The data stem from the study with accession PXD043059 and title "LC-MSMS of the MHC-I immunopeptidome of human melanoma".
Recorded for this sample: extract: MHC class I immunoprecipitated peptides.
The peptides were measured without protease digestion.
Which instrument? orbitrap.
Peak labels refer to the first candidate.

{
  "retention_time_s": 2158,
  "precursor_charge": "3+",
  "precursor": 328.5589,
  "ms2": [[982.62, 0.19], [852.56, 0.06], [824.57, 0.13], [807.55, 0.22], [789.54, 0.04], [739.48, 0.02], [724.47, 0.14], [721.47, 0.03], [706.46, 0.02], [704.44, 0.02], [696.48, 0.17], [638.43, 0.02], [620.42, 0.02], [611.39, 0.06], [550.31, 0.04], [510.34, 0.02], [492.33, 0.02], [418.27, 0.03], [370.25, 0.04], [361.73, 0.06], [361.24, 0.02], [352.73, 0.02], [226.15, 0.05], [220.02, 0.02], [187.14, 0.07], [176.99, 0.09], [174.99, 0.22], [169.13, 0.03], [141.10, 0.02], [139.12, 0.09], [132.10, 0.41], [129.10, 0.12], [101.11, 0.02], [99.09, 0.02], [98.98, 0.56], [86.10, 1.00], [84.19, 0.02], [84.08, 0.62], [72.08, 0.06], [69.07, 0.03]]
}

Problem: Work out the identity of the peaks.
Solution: y1 = 132.10, b2 = 226.15, b6 = 638.43, b7 = 739.48, b7++ = 370.25, b8 = 852.56, b6-H2O = 620.42, b7-H2O = 721.47, b7-H2O++ = 361.24, b7-NH3++ = 361.73, b8-NH3++ = 418.27, a1 = 101.11, a8 = 824.57, precursor++ = 492.33, int PKGKV = 510.34, int PKGKVT = 611.39, imm(V) = 72.08, imm(K-NH3) = 84.08, imm(L/I) = 86.10

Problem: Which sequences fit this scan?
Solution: KPKGKVTIL [0.99]

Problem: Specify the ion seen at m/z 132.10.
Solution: m/z 132.10 is due to y1, that is, the last residue (L), charge 1+.

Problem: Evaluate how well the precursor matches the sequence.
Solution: Computed m/z 328.5586, giving +1.0 ppm error.